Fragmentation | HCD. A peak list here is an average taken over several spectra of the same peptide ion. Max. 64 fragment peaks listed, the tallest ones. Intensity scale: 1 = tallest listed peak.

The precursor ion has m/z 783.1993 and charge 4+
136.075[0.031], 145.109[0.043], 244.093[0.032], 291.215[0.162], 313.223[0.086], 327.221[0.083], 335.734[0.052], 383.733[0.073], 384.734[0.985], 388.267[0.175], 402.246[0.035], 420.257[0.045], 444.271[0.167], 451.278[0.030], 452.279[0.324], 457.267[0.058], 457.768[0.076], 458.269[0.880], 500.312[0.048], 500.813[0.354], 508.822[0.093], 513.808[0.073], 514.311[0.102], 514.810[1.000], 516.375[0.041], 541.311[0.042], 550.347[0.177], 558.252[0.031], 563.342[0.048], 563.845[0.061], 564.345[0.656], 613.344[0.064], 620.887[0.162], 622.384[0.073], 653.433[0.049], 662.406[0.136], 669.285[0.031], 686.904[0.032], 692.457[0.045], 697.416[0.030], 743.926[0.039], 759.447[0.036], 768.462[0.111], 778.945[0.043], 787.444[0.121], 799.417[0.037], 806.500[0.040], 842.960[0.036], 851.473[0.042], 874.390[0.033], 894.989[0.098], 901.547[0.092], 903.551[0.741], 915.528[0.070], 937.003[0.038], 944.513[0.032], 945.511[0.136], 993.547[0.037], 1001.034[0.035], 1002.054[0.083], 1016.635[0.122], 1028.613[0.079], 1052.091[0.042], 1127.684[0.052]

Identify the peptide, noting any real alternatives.
- (itraq4)-K(itraq4)VHDFLVLTSQSNENLLPNK(itraq4)EK(itraq4) (prob. 0.99)

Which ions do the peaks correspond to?
y1 = 291.22 | y2 = 420.26 | y3 = 692.46 | y4 = 806.50 | y5 = 903.55 | y5++ = 452.28 | y6 = 1016.64 | y6++ = 508.82 | y8++ = 622.38 | y9++ = 686.90 | y10++ = 743.93 | y11++ = 787.44 | y12++ = 851.47 | y13++ = 894.99 | y14++ = 945.51 | y15++ = 1002.05 | b2 = 516.38 | b3 = 653.43 | b3++ = 327.22 | b4 = 768.46 | b4++ = 384.73 | b5 = 915.53 | b5++ = 458.27 | b6 = 1028.61 | b6++ = 514.81 | b7 = 1127.68 | b7++ = 564.35 | b8++ = 620.89 | b15++ = 1001.03 | y2-H2O = 402.25 | y6-NH3++ = 500.31 | y12-NH3++ = 842.96 | y14-NH3++ = 937.00 | y15-NH3++ = 993.55 | b9-H2O++ = 662.41 | int. NE = 244.09 | int. PNK(itraq4)E = 613.34 | tag ion = 145.11

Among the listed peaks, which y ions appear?
y1, y2, y3, y4, y5, y6, y8, y9, y10, y11, y12, y13, y14 and y15.

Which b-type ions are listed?
b2, b3, b4, b5, b6, b7, b8 and b15.

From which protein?
High molecular weight rhoptry protein 2 (RhopH2, C0H571), residues 169 to 190.

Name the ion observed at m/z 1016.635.
m/z 1016.635 is due to y6, that is, the last 6 residues (LPNKEK), charge 1+.